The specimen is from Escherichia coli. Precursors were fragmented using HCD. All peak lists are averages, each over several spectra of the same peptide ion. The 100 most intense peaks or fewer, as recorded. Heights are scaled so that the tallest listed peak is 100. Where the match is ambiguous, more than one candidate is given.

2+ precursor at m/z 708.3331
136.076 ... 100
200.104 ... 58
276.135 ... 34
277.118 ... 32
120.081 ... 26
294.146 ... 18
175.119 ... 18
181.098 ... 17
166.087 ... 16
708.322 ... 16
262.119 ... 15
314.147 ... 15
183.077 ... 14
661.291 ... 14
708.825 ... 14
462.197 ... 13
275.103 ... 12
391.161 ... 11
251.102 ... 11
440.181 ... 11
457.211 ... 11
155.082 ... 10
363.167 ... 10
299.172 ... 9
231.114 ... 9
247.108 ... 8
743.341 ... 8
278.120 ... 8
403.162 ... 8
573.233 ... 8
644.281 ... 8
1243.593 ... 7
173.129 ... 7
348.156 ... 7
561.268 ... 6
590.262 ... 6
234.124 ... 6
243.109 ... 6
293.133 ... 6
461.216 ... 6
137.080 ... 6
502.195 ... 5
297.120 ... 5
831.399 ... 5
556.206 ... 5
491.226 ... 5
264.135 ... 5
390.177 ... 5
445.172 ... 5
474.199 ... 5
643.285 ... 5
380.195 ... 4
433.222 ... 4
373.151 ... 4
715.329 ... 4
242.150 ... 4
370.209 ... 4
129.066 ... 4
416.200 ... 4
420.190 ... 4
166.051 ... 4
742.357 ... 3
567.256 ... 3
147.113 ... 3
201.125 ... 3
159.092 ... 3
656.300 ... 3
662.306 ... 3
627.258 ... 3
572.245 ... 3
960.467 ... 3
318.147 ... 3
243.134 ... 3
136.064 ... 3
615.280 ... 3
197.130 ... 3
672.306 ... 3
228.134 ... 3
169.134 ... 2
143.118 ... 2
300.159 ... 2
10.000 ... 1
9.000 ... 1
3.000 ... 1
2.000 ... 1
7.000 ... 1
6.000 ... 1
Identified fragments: 120.081 immonium F; 136.076 immonium Y; 137.080 immonium Y iso1; 166.087 y1; 183.077 b2-NH3; 200.104 b2; 234.124 internal NF-CO; 242.150 internal AVA; 243.109 internal QN; 262.119 internal NF; 276.135 y2-H2O; 277.118 y2-NH3; 278.120 y2-NH3 iso1; 294.146 y2; 297.120 b3-NH3; 299.172 internal VAQ; 300.159 internal EAV; 314.147 b3; 348.156 internal FEA; 363.167 internal AQY; 370.209 internal AVAQ; 373.151 internal NFE-H2O; 390.177 internal QNF; 391.161 internal NFE; 420.190 internal QYQ; 433.222 a4; 440.181 y3-NH3; 457.211 y3; 461.216 b4; 462.197 internal NFEA; 491.226 internal AQYQ; 567.256 y4-H2O; 572.245 b5-H2O; 573.233 b5-NH3; 590.262 b5; 643.285 b6-H2O; 656.300 y5; 661.291 b6; 742.357 b7-H2O; 743.341 b7-NH3; 831.399 b8
Suggested sequence: AQNFEAVAQYQF
Estimated confidence: near certain
Mods: none; Calculated mass: 1414.6517 Da; Order not shown by the fragments: A1-Q2